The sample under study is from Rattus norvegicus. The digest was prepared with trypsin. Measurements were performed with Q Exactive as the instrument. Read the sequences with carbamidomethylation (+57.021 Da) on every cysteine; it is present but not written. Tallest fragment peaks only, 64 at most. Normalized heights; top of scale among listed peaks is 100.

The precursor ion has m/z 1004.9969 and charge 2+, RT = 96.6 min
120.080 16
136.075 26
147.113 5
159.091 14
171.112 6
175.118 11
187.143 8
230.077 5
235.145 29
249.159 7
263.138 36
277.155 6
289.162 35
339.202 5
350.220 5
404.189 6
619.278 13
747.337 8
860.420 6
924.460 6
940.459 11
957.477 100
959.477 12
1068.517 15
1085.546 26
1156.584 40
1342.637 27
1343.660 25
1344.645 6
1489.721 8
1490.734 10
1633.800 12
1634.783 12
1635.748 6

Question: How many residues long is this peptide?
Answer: The peptide has 17 residues.

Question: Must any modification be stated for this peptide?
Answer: No, nothing to report.

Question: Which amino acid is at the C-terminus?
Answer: R, that is, arginine.

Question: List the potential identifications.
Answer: VYIGSFWAQPLQNTDNR
Conf.: near certain
Lower-ranked matches: nothing close

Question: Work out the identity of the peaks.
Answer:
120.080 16 F immonium
136.075 26 Y immonium
147.113 5 unknown
159.091 14 W immonium
171.112 6 internal IG
175.118 11 y(1)
187.143 8 unknown
230.077 5 internal DN
235.145 29 a(2)
249.159 7 internal YI-CO
263.138 36 b(2)
277.155 6 internal YI
289.162 35 y(2)
339.202 5 internal QPL
350.220 5 unknown
404.189 6 y(3)
619.278 13 y(5)
747.337 8 y(6)
860.420 6 y(7)
924.460 6 b(8)
940.459 11 y(8)-NH3
957.477 100 y(8)
959.477 12 unknown
1068.517 15 y(9)-NH3
1085.546 26 y(9)
1156.584 40 y(10)
1342.637 27 y(11)
1343.660 25 unknown
1344.645 6 unknown
1489.721 8 y(12)
1490.734 10 y(12) isotope
1633.800 12 unknown
1634.783 12 unknown
1635.748 6 unknown

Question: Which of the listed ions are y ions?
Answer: y1, y2, y3, y5, y6, y7, y8, y9, y10, y11 and y12.

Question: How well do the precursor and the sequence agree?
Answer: The error is -0.5 ppm relative to the theoretical m/z of 1004.9974.